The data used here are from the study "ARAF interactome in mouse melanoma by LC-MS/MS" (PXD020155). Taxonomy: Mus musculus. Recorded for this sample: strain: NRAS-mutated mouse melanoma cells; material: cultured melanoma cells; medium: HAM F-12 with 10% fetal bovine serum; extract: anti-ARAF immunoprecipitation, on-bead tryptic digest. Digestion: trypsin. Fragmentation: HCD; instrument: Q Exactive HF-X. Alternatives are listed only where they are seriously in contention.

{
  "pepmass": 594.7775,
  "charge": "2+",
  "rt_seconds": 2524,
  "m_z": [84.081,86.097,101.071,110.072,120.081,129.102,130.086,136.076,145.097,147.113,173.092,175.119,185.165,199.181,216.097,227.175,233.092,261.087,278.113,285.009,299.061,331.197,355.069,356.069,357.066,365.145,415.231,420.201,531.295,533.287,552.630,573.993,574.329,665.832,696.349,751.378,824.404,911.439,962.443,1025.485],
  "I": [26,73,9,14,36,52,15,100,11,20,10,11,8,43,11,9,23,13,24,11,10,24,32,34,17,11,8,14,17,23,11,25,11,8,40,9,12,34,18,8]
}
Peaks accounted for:
| m/z | ion |
|---|---|
| 175.119 | y1 |
| 420.201 | y3 |
| 533.287 | y4 |
| 696.349 | y5 |
| 824.404 | y6 |
| 911.439 | y7 |
| 1025.485 | y8 |
| 278.113 | b2 |
| 365.145 | b3 |
| 261.087 | b2-NH3 |
| 216.097 | int(SQ) |
| 86.097 | L/I immonium |
| 101.071 | Q immonium |
| 136.076 | Y immonium |
Proposed sequence: YNSQYLNMR
Estimated probability: 0.99
Also possible: none
Modified residues: none
Chemical formula: C51H77N15O16S
Monoisotopic mass: 1187.5393 Da
Error: +0.9 ppm
Matched intensity: 43%
Bond coverage: 7 of 8
Protein: Uncharacterized protein KIAA1958 homolog (Q8C4P0)
Position in protein: 562-570
Measured neutral mass: 1187.540 Da